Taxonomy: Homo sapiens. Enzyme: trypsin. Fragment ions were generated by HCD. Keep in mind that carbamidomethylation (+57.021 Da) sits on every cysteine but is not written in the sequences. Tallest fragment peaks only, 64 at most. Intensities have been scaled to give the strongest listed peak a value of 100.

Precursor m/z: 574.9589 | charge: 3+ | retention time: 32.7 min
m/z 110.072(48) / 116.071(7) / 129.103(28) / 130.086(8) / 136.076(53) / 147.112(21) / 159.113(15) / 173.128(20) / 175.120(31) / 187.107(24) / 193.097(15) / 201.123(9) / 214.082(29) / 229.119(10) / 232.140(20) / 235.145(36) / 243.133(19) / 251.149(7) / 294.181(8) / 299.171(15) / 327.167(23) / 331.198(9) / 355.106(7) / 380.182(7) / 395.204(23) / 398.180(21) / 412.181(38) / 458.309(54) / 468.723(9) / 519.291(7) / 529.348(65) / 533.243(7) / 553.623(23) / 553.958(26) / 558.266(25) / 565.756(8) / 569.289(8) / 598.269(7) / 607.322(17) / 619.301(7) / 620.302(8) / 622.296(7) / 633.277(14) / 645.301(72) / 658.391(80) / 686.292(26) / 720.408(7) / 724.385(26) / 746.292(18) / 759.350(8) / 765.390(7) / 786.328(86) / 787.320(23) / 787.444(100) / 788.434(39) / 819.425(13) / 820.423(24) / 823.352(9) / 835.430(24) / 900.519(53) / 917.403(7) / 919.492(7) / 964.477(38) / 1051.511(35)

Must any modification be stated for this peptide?
Modified: yes (oxidation on M3).

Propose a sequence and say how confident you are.
1. AGM(+15.99)HSSVHLEEAGILR - 99%

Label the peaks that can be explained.
immonium H: 110.072
y1: 175.120
b8++: 412.181
y4: 458.309
b9++: 468.723
y9++: 519.291
y5: 529.348
b10++: 533.243
precursor-CH4SO+++: 553.623
precursor-CH4SO+++ isotope: 553.958
precursor-NH3+++: 569.289
b7-CH4SO: 622.296
b12++: 633.277
y6: 658.391
b7: 686.292
y13++: 724.385
b8-CH4SO: 759.350
b8: 823.352
y8: 900.519

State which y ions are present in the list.
y1, y4, y5, y6, y8, y9 and y13.